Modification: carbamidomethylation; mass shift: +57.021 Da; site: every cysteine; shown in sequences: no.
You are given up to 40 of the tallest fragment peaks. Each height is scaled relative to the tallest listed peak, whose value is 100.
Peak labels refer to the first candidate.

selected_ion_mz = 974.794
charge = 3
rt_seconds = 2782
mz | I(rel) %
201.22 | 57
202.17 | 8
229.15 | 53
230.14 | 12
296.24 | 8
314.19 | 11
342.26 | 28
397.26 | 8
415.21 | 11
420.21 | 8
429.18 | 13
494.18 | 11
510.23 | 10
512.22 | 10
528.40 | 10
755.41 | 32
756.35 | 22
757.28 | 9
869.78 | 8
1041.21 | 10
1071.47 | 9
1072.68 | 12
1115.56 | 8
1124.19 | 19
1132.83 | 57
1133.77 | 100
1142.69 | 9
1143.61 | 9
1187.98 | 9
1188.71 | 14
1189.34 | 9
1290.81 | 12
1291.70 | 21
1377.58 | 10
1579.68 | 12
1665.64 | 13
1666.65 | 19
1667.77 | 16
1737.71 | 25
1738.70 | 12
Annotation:
420.21  y3 +SWK
1290.81  y11
1377.58  y12 +S
1579.68  y14 +SD
1666.65  y15 +S
1737.71  y16 +A
869.78  y16(2+)
1041.21  y19(2+) +ETL
229.15  b2 +DL
342.26  b3 +L
429.18  b4 +S
1187.98  y22-18(2+)
512.22  b5-18
201.22  a2
314.19  a3
755.41  y6 or b7
1072.68  b10 or y9
1124.19  b22-18(2+) or y21-18(2+)
1132.83  y21(2+) or b22(2+)
1667.77  y15 iso1
1738.70  y16 iso1
Possible identities:
#1 DLLSTQPSETLASSDSFASTQ[+0.9840]PTHSWK	0.75
#2 DLLSTQPSETLASSDSFASTQPTHSWK selected as M+1	0.05
Either deamidation, or the instrument picked a heavier isotope.
Precursor neutral mass: 2921.360 Da

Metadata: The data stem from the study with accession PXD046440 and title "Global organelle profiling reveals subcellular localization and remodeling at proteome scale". Species listed for the study: Homo sapiens and Human coronavirus OC43. Sample conditions: strain: HEK293; material: cells. Peptides were generated by digestion with trypsin. Spectra from Orbitrap Fusion Lumos, fragmentation method HCD. Fragment m/z values are accurate only to about 0.5.